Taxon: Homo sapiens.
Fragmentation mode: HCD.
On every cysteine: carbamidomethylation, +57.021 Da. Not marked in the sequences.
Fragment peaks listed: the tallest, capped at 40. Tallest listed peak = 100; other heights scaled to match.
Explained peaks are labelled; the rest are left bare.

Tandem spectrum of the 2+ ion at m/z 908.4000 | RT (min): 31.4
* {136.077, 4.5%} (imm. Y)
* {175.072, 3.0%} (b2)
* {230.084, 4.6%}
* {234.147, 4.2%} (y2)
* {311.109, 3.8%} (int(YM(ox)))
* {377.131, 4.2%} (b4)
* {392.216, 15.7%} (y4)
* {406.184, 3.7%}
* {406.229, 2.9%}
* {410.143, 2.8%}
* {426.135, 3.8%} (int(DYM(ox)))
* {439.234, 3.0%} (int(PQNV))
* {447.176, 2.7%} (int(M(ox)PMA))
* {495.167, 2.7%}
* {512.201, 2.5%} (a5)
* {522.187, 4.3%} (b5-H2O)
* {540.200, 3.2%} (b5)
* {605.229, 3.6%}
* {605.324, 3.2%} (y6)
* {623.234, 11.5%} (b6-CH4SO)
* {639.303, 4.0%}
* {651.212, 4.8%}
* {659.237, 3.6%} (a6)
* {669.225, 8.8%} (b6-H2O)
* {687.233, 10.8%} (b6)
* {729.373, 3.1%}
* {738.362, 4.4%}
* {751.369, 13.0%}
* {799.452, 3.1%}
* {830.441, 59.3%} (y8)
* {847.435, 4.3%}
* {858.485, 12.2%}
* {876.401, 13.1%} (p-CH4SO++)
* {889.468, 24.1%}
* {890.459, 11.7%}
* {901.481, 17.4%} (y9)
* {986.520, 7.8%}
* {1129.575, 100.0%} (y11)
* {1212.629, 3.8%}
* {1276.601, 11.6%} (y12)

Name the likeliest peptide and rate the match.
1) SSSDYM(ox)PMAPQNVSASK (good, 90%)